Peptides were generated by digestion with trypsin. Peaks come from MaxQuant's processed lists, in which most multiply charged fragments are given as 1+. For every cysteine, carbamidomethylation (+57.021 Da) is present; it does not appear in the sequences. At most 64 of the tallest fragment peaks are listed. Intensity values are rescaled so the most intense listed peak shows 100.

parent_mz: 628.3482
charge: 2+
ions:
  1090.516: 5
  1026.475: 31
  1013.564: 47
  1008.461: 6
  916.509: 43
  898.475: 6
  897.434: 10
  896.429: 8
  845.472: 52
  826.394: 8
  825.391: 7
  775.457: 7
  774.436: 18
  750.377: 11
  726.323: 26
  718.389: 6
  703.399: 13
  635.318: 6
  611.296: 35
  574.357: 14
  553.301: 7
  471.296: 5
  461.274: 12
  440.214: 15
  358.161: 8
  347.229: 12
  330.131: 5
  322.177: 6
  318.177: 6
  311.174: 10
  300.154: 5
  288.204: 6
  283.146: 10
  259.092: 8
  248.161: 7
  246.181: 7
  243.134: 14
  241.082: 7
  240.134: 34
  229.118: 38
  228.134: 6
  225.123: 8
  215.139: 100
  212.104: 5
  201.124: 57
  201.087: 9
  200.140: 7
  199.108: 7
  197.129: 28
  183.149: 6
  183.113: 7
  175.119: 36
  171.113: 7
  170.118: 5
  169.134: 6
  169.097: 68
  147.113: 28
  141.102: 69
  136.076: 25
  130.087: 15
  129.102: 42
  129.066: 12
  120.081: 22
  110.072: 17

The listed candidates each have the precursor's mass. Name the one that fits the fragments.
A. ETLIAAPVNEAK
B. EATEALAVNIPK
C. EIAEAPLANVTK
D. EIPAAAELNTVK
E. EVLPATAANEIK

EIPAAAELNTVK, labeled D.

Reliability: very strong, 99%
Marked peaks: a2 at 215.14 | y8 at 845.47 | y10 at 1013.56 | y9 at 916.51 | y1-H2O at 129.10 | internal PAA at 240.13 | y1 at 147.11 | y7 at 774.44 | y1-NH3 at 130.09 | internal PAAAE at 440.21 | y5 at 574.36 | b2 at 243.13 | y6 at 703.40 | y3 at 347.23 | y4 at 461.27 | b2-H2O at 225.12 | b6 at 553.30 | y2 at 246.18 | b3-H2O at 322.18